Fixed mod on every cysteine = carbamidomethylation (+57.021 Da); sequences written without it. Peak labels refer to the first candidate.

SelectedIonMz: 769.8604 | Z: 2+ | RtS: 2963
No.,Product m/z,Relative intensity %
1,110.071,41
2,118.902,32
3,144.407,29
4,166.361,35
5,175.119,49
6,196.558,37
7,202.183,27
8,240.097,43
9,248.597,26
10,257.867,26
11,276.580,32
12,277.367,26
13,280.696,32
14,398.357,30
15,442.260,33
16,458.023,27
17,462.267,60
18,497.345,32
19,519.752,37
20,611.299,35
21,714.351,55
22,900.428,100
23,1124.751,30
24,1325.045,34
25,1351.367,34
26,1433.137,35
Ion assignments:
immonium H	110.071
y1	175.119
b2-H2O	240.097
y4	462.267
y6	714.351
y7	900.428
Putative IDs:
1. EQIMHWHDSLSR - 90%
Formula: C66H99N21O20S | Matched intensity: 36% | Cleavages seen: 4 of 11 | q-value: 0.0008 | Measured neutral mass: 1537.706 Da | Residues whose order the peaks leave open: E1-H5, H7-D8, S9-S11

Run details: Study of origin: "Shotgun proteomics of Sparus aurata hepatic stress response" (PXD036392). The sample was sourced from Sparus aurata. Recorded for this sample: material: liver; trial: overcrowding; time: 54 days. Protein cleavage by trypsin. Instrument | Q Exactive.